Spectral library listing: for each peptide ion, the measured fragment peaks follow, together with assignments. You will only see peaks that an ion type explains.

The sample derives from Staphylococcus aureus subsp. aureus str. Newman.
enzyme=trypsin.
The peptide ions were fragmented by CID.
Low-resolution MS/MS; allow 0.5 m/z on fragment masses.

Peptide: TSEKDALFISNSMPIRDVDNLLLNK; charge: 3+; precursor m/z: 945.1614
1409.9(0.061) "y12+"|1344.5(0.192) "b24++"|1323.7(0.166) "y23++"|1287.6(0.225) "b23++"|1259.0(0.165) "y22++"
1230.9(0.267) "b22++"|1195.0(0.852) "y21++"|1174.0(0.153) "b21++"|1137.5(0.774) "y20++"|1117.9(0.135) "b20++"
1101.9(0.503) "y19++"|1060.5(0.222) "b19++"|1045.3(1.000) "y18++"|1006.6(0.072) "b9+ iso1"|1005.7(0.115) "b9+"
971.9(0.473) "y17++"|915.1(0.734) "y16++"|892.7(0.184) "b8+"|871.7(0.093) "y15++"|839.8(0.405) "y22+++"
746.5(0.092) "b7+ iso1"|745.4(0.242) "b7+"|715.6(0.101) "y6+ iso1"|714.5(0.313) "y6+"|705.7(0.121) "y12++"
632.4(0.083) "b6+"|561.3(0.069) "b5+"|543.3(0.085) "b5-H2O+"|374.3(0.074) "y3+"
Estimated probability: 99%

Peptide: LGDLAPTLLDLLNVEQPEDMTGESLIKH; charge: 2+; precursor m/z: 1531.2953
1941.2(0.107) "y17+ iso1"|1940.2(0.341) "y17+"|1932.1(0.037) "b18+"|1828.0(0.256) "y16+ iso1"|1827.0(0.534) "y16+"
1811.2(0.048) "y16-NH3+ iso1"|1810.1(0.069) "y16-NH3+"|1785.2(0.044) "b17-H2O+"|1714.0(0.178) "y15+ iso1"|1713.1(0.201) "y15+"
1615.0(0.285) "y14+ iso1"|1613.9(0.304) "y14+"|1596.8(0.132) "y14-H2O+ iso1"|1595.9(0.186) "y14-H2O+"|1578.8(0.050) "b15+ iso1"
1578.0(0.072) "b15+"|1484.7(0.109) "y13+"|1469.0(0.112) "y13-NH3+ iso1"|1467.9(0.269) "y13-NH3+"|1450.2(0.046) "b14+ iso1"
1449.1(0.125) "b14+"|1432.0(0.127) "b14-NH3+"|1389.1(0.235) "y25++"|1357.8(0.282) "y12+ iso1"|1356.8(1.000) "y12+"
1349.8(0.032) "b13+"|1332.0(0.046) "b13-H2O+"|1296.8(0.222) "y23++"|1235.8(0.054) "b12+"|1217.8(0.048) "b12-H2O+"
1130.7(0.111) "y10+"|1123.7(0.040) "b11+ iso1"|1122.7(0.074) "b11+"|1104.8(0.075) "b11-H2O+"|1016.8(0.071) "y9+ iso1"
1015.7(0.260) "y9+"|894.8(0.073) "b9+"|783.7(0.034) "y7+"|781.7(0.051) "b8+"
Estimated probability: 99%